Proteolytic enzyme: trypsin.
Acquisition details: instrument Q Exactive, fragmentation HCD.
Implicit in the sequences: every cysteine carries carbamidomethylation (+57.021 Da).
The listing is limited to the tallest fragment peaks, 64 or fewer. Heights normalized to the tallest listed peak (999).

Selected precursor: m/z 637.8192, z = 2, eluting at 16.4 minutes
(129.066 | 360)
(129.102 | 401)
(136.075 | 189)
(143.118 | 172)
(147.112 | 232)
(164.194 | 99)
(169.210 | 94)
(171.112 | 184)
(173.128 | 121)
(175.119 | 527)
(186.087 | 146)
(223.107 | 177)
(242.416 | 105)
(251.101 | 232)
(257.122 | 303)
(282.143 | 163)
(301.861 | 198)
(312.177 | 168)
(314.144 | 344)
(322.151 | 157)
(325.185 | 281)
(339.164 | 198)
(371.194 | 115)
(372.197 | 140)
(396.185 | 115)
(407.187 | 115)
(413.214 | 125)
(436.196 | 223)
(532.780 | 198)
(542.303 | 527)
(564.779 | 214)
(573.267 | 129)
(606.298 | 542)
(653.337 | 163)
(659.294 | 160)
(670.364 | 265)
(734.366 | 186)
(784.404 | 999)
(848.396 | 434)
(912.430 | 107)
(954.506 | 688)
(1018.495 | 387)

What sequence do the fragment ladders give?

Given a precursor m/z of 637.8192 and a charge of 2+, the neutral mass equals 1273.624 Da.

y ions: C-terminus first, starting mass water plus a proton (19.018):
y1 175.119: +156.101 = R
y2 322.151: +147.032 = M(+15.99)
y3 436.196: +114.045 = N
y5 606.298: +170.102 = a mass that would fit A + V, or G + L/I
y6 734.366: +128.068 = Q
y7 848.396: +114.030 = N
y9 1018.495: +170.099 = a mass that would fit A + V, or G + L/I
MH+ minus the last y ion: 256.14 = a mass that would fit K + Q, or Q + Q

The b-ion series, read from the N-terminus, with a start of 1.007 (one proton):
b(n) 129.066: +128.059 = a mass that would fit Q, or A + G
b(n) 257.122: +128.056 = Q
b(n) 314.144: +57.022 = G

The complement of y 848.396 lies 113.10 from b 314.144: L/I

Combined: <128.059>QGLNQ<170.102>NM[+15.9949]R. These steps give only the mass of each gap. Mass does not tell L from I, so L stands for either.

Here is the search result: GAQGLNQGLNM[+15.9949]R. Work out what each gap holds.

- GA: calculated 128.059, observed 128.059
- GL: calculated 170.106, observed 170.102
Its calculated mass is 1273.620 Da, and the precursor gives 1273.624.

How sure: 99%
Labelled peaks:
784.404  y7-CH4SO
954.506  y9-CH4SO
606.298  y5
175.119  y1
542.303  y5-CH4SO
848.396  y7
1018.495  y9
129.066  b2
314.144  b4
257.122  b3
436.196  y3
734.366  y6
322.151  y2
372.197  y3-CH4SO
413.214  int QGLN